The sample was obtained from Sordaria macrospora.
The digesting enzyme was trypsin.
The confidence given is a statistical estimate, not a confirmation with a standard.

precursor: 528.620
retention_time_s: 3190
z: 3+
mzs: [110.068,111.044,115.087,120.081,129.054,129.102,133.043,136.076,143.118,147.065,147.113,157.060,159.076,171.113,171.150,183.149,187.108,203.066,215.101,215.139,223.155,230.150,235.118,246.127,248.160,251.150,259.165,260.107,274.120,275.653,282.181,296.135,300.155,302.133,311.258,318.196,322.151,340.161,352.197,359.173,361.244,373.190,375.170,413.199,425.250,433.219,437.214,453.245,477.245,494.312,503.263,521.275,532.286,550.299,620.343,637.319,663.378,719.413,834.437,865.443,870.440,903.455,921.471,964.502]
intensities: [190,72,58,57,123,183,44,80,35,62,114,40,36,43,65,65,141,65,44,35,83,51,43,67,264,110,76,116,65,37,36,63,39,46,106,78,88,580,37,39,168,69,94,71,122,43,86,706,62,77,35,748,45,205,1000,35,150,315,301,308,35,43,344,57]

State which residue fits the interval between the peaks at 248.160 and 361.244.
The interval measures 113.084 and matches leucine or isoleucine (L/I), residue mass 113.084.

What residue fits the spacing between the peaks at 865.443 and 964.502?
The difference is 99.059, which corresponds to valine (V), residue mass 99.068.

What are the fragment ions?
{"147.113": "y1 +K", "248.160": "y2 +T", "361.244": "y3 +L", "521.275": "y4 +C[+57.0215]", "620.343": "y5 +V", "719.413": "y6 +V", "834.437": "y7 +D", "921.471": "y8 +S", "340.161": "b3 +TTH", "453.245": "b4 +I", "550.299": "b5 +P", "275.653": "b5²⁺", "663.378": "b6 +L", "865.443": "b8 +SD", "433.219": "b8²⁺", "964.502": "b9 +V", "129.102": "y1-H2O", "230.150": "y2-H2O", "503.263": "y4-H2O", "903.455": "y8-H2O", "322.151": "b3-H2O", "425.250": "a4", "187.108": "internal DV-CO", "203.066": "internal SD", "215.101": "internal DV", "215.139": "internal LT", "223.155": "internal HI-CO", "246.127": "internal C[+57.0215]L-CO", "251.150": "internal HI", "260.107": "internal VC[+57.0215]", "274.120": "internal C[+57.0215]L", "302.133": "internal SDV", "352.197": "internal THI", "359.173": "internal VVC[+57.0215]", "373.190": "internal VC[+57.0215]L", "375.170": "internal C[+57.0215]LT", "413.199": "internal PLSD", "133.043": "immonium C(cam)"}

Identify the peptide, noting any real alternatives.
TTHIPLSDVVC[+57.0215]LTK, high, 99%